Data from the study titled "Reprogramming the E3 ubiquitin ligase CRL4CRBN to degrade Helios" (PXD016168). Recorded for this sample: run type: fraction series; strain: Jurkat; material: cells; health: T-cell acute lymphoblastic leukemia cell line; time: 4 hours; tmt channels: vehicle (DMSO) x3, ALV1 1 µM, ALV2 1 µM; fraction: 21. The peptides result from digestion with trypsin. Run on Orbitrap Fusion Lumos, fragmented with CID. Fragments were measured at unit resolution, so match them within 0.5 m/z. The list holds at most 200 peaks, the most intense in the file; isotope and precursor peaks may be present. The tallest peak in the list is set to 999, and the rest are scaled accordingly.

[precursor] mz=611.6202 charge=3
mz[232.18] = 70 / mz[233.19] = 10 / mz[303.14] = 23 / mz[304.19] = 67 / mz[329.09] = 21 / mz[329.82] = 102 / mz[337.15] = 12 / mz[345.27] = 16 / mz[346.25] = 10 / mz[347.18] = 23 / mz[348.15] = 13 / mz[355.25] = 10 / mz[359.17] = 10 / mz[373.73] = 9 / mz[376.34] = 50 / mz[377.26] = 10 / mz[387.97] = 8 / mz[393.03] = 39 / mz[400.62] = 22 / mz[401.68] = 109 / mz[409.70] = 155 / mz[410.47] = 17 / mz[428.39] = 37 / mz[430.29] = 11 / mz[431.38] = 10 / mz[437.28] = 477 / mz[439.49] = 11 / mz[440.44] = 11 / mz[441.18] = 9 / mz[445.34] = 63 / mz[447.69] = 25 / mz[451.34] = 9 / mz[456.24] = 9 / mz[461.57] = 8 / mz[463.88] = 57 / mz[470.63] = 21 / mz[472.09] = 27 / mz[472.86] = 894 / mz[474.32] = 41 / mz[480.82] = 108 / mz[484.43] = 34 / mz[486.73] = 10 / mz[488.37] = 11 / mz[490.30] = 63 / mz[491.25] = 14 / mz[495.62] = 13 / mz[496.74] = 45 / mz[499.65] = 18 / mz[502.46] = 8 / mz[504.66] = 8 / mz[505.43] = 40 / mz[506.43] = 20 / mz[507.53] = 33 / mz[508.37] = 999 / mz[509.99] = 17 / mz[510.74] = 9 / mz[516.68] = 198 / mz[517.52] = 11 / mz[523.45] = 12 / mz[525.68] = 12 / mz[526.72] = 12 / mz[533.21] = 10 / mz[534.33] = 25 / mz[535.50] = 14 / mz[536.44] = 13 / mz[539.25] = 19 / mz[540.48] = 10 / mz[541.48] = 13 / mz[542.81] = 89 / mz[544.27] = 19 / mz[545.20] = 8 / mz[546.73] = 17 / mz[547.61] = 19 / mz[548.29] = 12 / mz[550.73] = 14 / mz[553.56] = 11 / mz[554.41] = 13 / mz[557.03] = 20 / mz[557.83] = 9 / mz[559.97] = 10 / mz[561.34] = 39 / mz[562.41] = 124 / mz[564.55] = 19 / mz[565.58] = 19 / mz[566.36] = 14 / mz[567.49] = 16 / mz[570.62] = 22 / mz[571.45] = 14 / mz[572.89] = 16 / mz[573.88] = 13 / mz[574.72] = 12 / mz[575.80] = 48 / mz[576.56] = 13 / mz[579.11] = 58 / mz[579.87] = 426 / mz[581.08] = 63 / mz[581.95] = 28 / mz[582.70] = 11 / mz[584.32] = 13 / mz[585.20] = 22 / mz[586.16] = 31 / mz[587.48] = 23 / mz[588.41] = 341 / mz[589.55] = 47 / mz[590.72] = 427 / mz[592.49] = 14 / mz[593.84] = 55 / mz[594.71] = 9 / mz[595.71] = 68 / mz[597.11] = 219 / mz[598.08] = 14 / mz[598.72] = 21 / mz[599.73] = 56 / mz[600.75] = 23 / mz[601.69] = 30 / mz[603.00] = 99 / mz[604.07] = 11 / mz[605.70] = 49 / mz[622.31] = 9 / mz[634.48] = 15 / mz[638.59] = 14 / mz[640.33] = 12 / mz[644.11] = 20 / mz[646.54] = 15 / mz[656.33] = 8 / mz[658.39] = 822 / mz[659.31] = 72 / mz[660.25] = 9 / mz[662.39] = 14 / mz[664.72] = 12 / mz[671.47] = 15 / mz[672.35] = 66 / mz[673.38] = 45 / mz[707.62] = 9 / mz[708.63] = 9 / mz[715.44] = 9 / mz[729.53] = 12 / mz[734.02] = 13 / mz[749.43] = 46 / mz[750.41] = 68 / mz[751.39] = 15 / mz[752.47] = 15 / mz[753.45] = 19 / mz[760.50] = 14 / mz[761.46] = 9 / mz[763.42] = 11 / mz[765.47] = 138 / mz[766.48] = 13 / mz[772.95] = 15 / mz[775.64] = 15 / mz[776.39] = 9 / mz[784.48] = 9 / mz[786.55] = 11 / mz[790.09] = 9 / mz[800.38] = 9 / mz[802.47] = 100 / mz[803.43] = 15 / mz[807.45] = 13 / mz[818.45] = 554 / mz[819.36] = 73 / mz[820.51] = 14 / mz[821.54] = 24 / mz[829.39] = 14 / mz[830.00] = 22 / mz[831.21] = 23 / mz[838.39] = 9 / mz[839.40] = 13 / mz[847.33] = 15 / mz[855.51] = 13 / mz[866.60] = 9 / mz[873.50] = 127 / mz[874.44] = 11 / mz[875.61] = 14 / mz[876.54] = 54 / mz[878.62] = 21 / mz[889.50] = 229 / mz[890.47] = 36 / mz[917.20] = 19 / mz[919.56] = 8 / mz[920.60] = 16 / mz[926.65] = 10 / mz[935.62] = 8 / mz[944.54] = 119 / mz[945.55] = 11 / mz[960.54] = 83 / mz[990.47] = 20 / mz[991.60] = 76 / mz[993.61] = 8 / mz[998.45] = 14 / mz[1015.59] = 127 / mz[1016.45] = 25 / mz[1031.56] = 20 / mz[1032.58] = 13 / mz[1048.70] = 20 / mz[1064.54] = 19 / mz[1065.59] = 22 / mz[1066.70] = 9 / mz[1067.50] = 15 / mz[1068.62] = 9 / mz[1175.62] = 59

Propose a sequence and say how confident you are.
- (tmt)-AENEEAAAC(cam)PAWER [0.99]

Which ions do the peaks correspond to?
- y2, 304.19
- y5++, 329.82
- b5++, 401.68
- y6++, 409.70
- y7++, 445.34
- b7++, 472.86
- y8++, 480.82
- y3, 490.30
- y3 iso1, 491.25
- b8++, 508.37
- y9++, 516.68
- y4, 561.34
- b9++, 588.41
- y5, 658.39
- y5 iso1, 659.31
- b11++, 672.35
- b12++, 765.47
- b5, 802.47
- b5 iso1, 803.43
- y6, 818.45
- y6 iso1, 819.36
- b13++, 830.00
- b6, 873.50
- b6 iso1, 874.44
- y7, 889.50
- y7 iso1, 890.47
- b7, 944.54
- b7 iso1, 945.55
- y8, 960.54
- b8, 1015.59
- b8 iso1, 1016.45
- b9, 1175.62